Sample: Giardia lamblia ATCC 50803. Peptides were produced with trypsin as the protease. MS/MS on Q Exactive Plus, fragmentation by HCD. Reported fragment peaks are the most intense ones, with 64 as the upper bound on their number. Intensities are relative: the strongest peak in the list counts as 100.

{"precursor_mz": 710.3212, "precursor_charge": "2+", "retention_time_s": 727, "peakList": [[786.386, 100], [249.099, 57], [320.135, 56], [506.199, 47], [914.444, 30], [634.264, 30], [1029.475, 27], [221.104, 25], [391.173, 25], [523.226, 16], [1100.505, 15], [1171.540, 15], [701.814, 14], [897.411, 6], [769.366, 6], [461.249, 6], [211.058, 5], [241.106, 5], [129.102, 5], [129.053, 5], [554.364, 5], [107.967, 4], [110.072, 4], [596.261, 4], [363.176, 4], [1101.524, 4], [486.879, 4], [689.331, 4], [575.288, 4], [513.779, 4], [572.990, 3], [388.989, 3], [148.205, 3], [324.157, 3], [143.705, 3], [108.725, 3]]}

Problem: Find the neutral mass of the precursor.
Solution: Take the m/z, subtract 1.00728, multiply what remains by 2, and you get 1418.628 Da.

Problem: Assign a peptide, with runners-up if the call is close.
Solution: (-17.03)-QHAADQPNNQSAR
Posterior probability: 99%
Not ruled out: none

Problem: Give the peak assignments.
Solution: 461.249: y(4), 575.288: y(5), 689.331: y(6), 786.386: y(7), 914.444: y(8), 1029.475: y(9), 1100.505: y(10), 1171.540: y(11), 249.099: b(2), 320.135: b(3), 391.173: b(4), 506.199: b(5), 634.264: b(6), 769.366: y(7)-NH3, 897.411: y(8)-NH3, 221.104: a(2), 363.176: a(4), 701.814: precursor-NH3^2+, 110.072: Imm-H

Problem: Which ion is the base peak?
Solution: m/z 786.386 is y(7): the last 7 residues (PNNQSAR), charge 1+.

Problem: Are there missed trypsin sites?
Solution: No, none.